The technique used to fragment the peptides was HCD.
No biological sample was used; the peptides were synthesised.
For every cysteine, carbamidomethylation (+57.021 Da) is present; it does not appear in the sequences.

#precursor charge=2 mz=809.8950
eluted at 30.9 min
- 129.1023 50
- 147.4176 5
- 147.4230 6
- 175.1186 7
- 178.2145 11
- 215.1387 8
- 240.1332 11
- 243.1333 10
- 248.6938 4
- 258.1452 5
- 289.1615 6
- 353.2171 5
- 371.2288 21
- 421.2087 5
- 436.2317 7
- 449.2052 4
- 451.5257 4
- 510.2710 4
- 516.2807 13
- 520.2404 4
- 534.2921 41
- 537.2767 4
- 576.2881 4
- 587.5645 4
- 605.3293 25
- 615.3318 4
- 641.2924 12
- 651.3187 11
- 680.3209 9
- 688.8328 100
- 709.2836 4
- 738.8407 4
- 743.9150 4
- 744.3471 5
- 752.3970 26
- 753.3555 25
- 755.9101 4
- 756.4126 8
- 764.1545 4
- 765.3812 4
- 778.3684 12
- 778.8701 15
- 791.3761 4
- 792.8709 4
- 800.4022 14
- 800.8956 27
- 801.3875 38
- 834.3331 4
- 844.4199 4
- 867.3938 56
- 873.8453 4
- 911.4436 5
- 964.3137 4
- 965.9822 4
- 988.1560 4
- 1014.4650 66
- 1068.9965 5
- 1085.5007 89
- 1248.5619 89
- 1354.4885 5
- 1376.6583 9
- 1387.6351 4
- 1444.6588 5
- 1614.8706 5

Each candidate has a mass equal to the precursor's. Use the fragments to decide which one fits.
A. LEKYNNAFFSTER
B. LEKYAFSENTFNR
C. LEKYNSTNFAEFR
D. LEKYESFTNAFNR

Option B: LEKYAFSENTFNR.

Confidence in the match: confident, 99%
Annotated peaks:
y1: 175.1186
a2: 215.1387
int EK-H2O: 240.1332
b2: 243.1333
int EK: 258.1452
y2: 289.1615
b3-H2O: 353.2171
b3: 371.2288
int EKY: 421.2087
y3: 436.2317
int KYAF: 510.2710
b4-H2O: 516.2807
b4: 534.2921
y4: 537.2767
b5: 605.3293
y5: 651.3187
y11-NH3++: 680.3209
y11++: 688.8328
y12-H2O++: 744.3471
b6: 752.3970
y12++: 753.3555
precursor-H2O++: 800.8956
precursor-NH3++: 801.3875
y7: 867.3938
y8: 1014.4650
y9: 1085.5007
y10: 1248.5619
y11: 1376.6583